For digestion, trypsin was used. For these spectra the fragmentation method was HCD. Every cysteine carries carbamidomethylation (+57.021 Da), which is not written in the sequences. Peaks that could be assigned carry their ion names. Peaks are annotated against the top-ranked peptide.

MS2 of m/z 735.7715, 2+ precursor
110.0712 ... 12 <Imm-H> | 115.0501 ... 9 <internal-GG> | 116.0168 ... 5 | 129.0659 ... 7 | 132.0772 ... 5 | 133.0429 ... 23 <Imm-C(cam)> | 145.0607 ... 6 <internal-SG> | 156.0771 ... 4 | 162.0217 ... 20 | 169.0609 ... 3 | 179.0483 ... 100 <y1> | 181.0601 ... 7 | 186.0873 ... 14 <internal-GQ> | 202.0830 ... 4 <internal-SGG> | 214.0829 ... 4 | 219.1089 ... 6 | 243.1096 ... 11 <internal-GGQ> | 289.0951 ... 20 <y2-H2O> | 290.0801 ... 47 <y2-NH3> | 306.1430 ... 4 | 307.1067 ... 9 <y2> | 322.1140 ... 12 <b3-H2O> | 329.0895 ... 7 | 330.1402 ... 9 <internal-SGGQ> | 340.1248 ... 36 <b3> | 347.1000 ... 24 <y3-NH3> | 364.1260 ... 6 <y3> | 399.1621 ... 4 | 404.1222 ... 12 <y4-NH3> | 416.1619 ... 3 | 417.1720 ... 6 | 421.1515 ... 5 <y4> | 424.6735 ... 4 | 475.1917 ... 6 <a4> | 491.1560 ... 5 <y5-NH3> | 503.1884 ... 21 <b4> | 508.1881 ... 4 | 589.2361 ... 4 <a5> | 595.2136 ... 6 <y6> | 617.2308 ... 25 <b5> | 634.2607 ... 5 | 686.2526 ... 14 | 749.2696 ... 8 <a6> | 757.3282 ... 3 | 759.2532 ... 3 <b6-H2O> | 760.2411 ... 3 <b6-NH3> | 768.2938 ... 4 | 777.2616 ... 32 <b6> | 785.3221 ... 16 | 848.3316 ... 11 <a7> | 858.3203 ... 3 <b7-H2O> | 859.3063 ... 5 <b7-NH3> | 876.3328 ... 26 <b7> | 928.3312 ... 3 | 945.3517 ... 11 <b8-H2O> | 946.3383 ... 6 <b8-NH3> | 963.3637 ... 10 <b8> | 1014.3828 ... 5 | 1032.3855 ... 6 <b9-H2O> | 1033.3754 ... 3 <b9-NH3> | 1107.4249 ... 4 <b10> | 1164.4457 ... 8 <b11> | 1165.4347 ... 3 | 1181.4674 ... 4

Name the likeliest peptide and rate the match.
SDHYNCVSSGGQC
Chance of being right: 99%

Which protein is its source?
Beta-defensin 1 (DEFB1, P60022), residues 32 to 44.

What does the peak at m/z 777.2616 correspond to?
The identity of the m/z 777.2616 peak is b6: the first 6 residues (SDHYNC), charge 1+.

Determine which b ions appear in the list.
b3, b4, b5, b6, b7, b8, b10 and b11.

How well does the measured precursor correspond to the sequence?
The calculated m/z comes out at 735.7723, for an error of -1.0 ppm.